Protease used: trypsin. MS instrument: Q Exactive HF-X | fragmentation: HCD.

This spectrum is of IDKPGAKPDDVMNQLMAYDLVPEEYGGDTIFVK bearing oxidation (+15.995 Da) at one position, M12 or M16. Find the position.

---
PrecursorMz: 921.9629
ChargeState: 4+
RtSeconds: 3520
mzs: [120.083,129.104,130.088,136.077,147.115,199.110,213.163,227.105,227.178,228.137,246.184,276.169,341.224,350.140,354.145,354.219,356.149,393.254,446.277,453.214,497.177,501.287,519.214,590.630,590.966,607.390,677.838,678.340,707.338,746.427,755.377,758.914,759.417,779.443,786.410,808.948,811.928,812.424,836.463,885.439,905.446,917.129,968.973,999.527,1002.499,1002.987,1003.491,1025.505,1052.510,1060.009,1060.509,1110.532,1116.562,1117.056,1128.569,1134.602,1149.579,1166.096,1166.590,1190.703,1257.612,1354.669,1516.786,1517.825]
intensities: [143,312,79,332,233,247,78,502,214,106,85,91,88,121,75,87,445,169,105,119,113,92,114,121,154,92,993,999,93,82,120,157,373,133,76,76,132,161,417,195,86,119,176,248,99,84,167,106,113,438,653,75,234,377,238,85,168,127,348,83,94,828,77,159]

b14(2+) at 755.377 and b15(2+) at 811.928 can be explained by M16 but not by M12. The modification is located at M16, i.e. IDKPGAKPDDVMNQLM[Oxidation]AYDLVPEEYGGDTIFVK.

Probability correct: 98%
Fragment assignments:
- 147.12: y1
- 246.18: y2
- 393.25: y3
- 607.39: y5
- 779.44: y7
- 836.46: y8
- 999.53: y9
- 1128.57: y10
- 1257.61: y11
- 1354.67: y12
- 677.84: y12(2+)
- 755.38: b14(2+)
- 811.93: b15(2+)
- 885.44: b16(2+)
- 590.63: b16(3+)
- 1002.50: b18(2+)
- 1060.01: b19(2+)
- 1116.56: b20(2+)
- 1166.10: b21(2+)
- 1060.51: b29(3+)
- 129.10: y1-H2O
- 130.09: y1-NH3
- 199.11: int(PE-CO)
- 213.16: int(LV)
- 227.11: int(PE)
- 350.14: int(AYD)
- 354.22: int(KPGA)
- 356.15: int(PEE)
- 497.18: int(M[Oxidation]AYD)
- 519.21: int(PEEY)
- 120.08: immonium F
- 136.08: immonium Y
- 590.97: b16(3+) isotope
- 678.34: y12(2+) isotope
- 812.42: b15(2+) isotope
- 1117.06: b20(2+) isotope